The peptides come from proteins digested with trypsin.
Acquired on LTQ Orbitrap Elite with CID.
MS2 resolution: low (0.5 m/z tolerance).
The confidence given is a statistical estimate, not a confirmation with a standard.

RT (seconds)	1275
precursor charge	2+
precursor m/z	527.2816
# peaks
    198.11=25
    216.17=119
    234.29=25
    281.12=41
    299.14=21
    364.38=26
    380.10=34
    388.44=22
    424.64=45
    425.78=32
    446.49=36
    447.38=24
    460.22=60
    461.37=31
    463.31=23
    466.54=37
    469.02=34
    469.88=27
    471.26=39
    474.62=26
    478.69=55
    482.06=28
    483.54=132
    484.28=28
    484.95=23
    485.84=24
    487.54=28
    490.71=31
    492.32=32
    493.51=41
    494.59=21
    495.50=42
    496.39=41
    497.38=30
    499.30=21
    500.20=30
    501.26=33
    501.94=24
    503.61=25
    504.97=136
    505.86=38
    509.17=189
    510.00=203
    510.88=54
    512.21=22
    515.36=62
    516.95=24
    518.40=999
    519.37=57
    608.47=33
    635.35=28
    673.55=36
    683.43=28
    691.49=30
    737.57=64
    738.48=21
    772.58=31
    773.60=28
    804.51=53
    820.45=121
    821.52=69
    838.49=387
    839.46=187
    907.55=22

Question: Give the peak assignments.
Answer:
518.40  parent-H2O++
838.49  y7
839.46  y7 isotope
820.45  b7
216.17  b2
737.57  y6
608.47  y5
234.29  y2
198.11  b2-H2O
907.55  b8
299.14  b3-H2O
738.48  y6 isotope

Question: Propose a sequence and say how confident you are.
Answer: SKTENFISK [very high]

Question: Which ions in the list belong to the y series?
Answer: y2, y5, y6 and y7.